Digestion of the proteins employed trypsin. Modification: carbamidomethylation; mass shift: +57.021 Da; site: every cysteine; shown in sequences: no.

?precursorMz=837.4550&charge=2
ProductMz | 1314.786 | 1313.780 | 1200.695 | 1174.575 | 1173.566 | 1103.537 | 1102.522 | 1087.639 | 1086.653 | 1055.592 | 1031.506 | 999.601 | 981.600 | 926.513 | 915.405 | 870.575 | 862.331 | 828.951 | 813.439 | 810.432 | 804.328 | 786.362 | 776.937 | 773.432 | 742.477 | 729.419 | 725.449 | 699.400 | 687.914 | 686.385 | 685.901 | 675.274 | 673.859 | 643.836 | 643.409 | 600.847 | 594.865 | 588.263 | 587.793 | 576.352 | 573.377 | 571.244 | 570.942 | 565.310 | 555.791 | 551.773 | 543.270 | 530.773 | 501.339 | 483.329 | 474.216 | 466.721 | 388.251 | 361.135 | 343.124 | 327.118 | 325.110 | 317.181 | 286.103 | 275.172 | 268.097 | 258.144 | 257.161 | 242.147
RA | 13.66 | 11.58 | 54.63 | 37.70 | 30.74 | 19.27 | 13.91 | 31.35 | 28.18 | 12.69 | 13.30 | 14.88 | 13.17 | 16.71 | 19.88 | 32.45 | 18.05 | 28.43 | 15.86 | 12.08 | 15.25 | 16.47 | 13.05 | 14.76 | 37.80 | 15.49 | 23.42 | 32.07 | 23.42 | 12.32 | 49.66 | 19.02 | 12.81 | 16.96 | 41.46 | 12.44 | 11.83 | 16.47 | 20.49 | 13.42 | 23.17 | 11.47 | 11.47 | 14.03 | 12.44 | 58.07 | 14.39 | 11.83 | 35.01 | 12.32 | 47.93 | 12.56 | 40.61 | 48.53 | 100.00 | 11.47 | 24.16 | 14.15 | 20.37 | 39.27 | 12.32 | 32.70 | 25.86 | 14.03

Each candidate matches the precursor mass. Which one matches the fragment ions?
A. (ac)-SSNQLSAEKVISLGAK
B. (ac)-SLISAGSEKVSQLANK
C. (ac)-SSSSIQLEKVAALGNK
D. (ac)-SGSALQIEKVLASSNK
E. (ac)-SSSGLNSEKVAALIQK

Answer: E

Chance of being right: 99%
Peak annotations: 275.172 is y(2); 388.251 is y(3); 501.339 is y(4); 643.409 is y(6); 742.477 is y(7); 870.575 is y(8); 999.601 is y(9); 1086.653 is y(10); 1200.695 is y(11); 600.847 is y(11)++; 1313.780 is y(12); 685.901 is y(13)++; 729.419 is y(14)++; 361.135 is b(4); 474.216 is b(5); 588.263 is b(6); 804.328 is b(8); 466.721 is b(9)++; 1031.506 is b(10); 1102.522 is b(11); 551.773 is b(11)++; 1173.566 is b(12); 643.836 is b(13)++; 257.161 is y(2)-H2O; 258.144 is y(2)-NH3; 483.329 is y(4)-H2O; 725.449 is y(7)-NH3; 981.600 is y(9)-H2O; 286.103 is b(3)-H2O; 343.124 is b(4)-H2O; 571.244 is b(6)-NH3; 915.405 is b(9)-NH3; 828.951 is precursor-NH3++; 242.147 is int. IQ; 1174.575 is b(12) M+1; 1314.786 is y(12) M+1